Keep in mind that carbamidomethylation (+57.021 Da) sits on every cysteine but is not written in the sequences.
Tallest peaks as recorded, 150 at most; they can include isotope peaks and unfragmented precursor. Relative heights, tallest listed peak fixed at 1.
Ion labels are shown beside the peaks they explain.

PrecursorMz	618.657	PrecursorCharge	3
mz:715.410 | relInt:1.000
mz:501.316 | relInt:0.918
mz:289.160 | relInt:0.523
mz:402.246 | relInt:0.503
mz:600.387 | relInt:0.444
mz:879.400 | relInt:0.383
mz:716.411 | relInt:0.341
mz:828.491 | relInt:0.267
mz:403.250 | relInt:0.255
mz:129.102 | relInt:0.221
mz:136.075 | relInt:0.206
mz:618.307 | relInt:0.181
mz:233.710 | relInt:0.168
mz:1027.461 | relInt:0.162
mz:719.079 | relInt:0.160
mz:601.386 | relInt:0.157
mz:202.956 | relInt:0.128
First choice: unassigned

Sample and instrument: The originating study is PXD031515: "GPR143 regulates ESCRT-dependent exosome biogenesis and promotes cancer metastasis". Species sampled: Homo sapiens. The mass spectrometer was Q Exactive.